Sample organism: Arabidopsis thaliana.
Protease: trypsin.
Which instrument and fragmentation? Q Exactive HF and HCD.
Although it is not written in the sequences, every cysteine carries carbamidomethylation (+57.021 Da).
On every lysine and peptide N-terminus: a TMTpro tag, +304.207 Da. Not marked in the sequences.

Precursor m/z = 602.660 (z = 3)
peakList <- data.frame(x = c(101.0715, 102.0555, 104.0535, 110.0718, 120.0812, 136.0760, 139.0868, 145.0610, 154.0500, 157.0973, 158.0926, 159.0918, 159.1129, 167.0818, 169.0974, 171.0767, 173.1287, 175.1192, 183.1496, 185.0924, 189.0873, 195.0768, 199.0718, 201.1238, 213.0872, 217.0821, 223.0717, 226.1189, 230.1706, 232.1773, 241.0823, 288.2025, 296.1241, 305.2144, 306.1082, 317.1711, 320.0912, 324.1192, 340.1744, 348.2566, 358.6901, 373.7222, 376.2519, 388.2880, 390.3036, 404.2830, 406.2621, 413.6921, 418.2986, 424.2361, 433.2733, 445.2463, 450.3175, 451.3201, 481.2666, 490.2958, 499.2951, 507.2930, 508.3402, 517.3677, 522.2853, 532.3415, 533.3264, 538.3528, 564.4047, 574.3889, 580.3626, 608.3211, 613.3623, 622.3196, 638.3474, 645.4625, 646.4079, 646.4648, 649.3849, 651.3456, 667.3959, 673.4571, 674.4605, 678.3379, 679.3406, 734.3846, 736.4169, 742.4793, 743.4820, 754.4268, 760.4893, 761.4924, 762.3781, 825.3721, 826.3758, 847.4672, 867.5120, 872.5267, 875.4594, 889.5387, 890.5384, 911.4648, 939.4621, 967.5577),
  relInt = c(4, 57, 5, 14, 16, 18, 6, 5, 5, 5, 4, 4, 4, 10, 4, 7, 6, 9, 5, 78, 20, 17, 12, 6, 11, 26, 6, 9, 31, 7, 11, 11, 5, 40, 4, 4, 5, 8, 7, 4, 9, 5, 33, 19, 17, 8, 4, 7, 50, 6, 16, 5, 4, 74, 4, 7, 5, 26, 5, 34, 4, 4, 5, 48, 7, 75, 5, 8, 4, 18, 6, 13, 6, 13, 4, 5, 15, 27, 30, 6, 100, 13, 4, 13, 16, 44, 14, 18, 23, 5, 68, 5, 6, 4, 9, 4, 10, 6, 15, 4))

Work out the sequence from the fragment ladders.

The precursor appears at m/z 602.660 with charge 3+; its neutral mass is 1804.958 Da.

The y series goes from the C-terminus, and its starting value is water plus a proton (19.018):
y1 451.3201: +432.3023 = K(+304.21)
y2 538.3528: +87.0327 = S
y3 667.3959: +129.0431 = E
y4 754.4268: +87.0309 = S
y5 867.5120: +113.0852 = L/I
From the last y ion to the whole peptide (MH+): 938.45 = residues left unassigned

b-ion ladder, read starting at the N-terminus, from a single proton (1.007):
b1 376.2519: +375.2446 = A with the terminal +304.21
b2 507.2930: +131.0411 = M
b3 622.3196: +115.0266 = possibly D
b4 679.3406: +57.0210 = G
b5 826.3758: +147.0352 = M(+15.99)
b6 939.4621: +113.0863 = L/I

The steps fix AM[115.0266 Da]GM[Oxidation]LLSESK, where a mass stands for residues that they leave open. Read L as L or I.

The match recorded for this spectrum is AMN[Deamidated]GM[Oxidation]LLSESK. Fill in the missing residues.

115.0266: N[Deamidated], 115.027 by calculation
Whole peptide: calculated 1804.956 Da, measured 1804.958.

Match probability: 99%
Explained peaks: 102.0555 = imm(E); 104.0535 = imm(M); 305.2144 = whole tag; 320.0912 = internal N[Deamidated]GM[Oxidation]; 348.2566 = a1; 376.2519 = b1; 451.3201 = y1; 507.2930 = b2; 538.3528 = y2; 622.3196 = b3; 649.3849 = y3-H2O; 651.3456 = a4; 667.3959 = y3; 679.3406 = b4; 736.4169 = y4-H2O; 754.4268 = y4; 762.3781 = b5-CH4SO; 826.3758 = b5; 867.5120 = y5; 875.4594 = b6-CH4SO; 911.4648 = a6; 939.4621 = b6